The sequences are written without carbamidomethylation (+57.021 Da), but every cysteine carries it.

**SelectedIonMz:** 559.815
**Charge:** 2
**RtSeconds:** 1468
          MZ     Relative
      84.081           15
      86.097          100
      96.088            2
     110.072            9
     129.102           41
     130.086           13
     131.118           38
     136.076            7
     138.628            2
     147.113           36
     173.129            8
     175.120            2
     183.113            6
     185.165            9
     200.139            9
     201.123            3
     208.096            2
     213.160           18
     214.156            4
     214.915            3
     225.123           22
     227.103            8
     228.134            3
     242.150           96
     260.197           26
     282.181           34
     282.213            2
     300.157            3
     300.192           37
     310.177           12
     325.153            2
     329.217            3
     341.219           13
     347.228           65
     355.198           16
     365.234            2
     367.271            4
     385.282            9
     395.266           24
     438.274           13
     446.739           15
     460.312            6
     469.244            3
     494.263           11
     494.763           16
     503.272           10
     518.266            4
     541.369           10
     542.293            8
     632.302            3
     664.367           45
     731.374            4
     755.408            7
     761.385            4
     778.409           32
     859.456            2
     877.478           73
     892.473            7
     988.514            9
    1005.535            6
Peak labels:
86.097 → L/I immonium
242.150 → b2
877.478 → y7
664.367 → y5
129.102 → y1-18
147.113 → y1
778.409 → y6
225.123 → b2-17
355.198 → internal PEK
494.763 → y8-17^2
84.081 → K-17 immonium
130.086 → y1-17
438.274 → y3
341.219 → b3
310.177 → y2
494.263 → y8-18^2
503.272 → y8^2
200.139 → internal QV-28
988.514 → y8-17
227.103 → internal PE
136.076 → Y immonium
1005.535 → y8
214.156 → a2
761.385 → y6-17
469.244 → internal NPEK
228.134 → internal QV
Top hit: IQVNPEKYK (0.99)
Calculated mass: 1117.6132 Da; Matched intensity: 62%; Organism: Nasonia vitripennis

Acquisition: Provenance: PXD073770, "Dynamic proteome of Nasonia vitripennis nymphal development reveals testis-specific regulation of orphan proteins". Sample: Nasonia vitripennis. Proteins were cut into peptides with trypsin. Note that the instrument was Q Exactive HF.